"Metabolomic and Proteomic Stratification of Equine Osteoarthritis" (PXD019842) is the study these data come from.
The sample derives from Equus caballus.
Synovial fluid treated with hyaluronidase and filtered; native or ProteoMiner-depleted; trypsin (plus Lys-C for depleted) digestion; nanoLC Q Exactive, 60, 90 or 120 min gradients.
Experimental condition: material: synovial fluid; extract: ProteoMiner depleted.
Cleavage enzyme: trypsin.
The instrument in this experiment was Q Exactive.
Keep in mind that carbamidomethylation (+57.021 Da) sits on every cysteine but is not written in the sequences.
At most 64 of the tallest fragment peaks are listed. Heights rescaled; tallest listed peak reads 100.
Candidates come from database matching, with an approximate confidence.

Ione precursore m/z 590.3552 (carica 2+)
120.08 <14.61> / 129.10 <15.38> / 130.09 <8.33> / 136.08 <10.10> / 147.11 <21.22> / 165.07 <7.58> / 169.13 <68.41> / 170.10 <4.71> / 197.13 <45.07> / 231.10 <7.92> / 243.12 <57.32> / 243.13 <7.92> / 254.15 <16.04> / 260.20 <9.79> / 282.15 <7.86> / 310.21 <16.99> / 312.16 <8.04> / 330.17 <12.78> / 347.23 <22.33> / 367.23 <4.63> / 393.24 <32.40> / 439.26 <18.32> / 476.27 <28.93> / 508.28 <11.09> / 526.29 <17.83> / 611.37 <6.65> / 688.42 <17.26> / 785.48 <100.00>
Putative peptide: (pyro)-QGLLPVLESLK
P(correct): 99%
Competing matches: none found
PTMs: cyclisation to pyroglutamate on the N-terminus; Theoretical neutral mass: 1178.6911 Da; Precursor mass error: +4.0 ppm; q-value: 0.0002; Order not shown by the fragments: Q1-L3, V6-L7
Ion assignments:
120.08 <14.61> unassigned / 129.10 <15.38> y1-H2O / 130.09 <8.33> y1-NH3 / 136.08 <10.10> unassigned / 147.11 <21.22> y1 / 165.07 <7.58> unassigned / 169.13 <68.41> int PV-CO / 170.10 <4.71> unassigned / 197.13 <45.07> int PV / 231.10 <7.92> unassigned / 243.12 <57.32> unassigned / 243.13 <7.92> int LE / 254.15 <16.04> a3 / 260.20 <9.79> y2 / 282.15 <7.86> b3 / 310.21 <16.99> int LPV / 312.16 <8.04> int LES-H2O / 330.17 <12.78> int LES / 347.23 <22.33> y3 / 367.23 <4.63> unassigned / 393.24 <32.40> y7^2 / 439.26 <18.32> int PVLE / 476.27 <28.93> y4 / 508.28 <11.09> unassigned / 526.29 <17.83> int PVLES / 611.37 <6.65> unassigned / 688.42 <17.26> y6 / 785.48 <100.00> y7